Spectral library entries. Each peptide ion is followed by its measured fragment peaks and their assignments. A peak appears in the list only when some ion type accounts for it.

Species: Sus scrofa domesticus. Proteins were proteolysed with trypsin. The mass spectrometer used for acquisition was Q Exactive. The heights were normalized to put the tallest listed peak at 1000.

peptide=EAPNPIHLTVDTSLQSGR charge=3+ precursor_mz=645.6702
• m/z: 101.07 Int.: 323 Imm-Q
• m/z: 102.06 Int.: 281 a1
• m/z: 110.07 Int.: 1000 Imm-H
• m/z: 173.09 Int.: 358 a2
• m/z: 175.12 Int.: 404 y1
• m/z: 201.09 Int.: 83 b2
• m/z: 319.17 Int.: 236 y3
• m/z: 348.20 Int.: 85 internal PIH
• m/z: 430.20 Int.: 116 y4-17
• m/z: 447.23 Int.: 303 y4
• m/z: 559.30 Int.: 131 internal PNPIH
• m/z: 560.31 Int.: 287 y5
• m/z: 647.34 Int.: 318 y6
• m/z: 648.34 Int.: 120 y12-18^2+
• m/z: 748.39 Int.: 391 y7
• m/z: 762.40 Int.: 105 y14^2+
• m/z: 863.41 Int.: 388 y8
• m/z: 962.48 Int.: 244 y9
• m/z: 1063.54 Int.: 516 y10
• m/z: 1176.61 Int.: 87 y11
Confidence: 0.99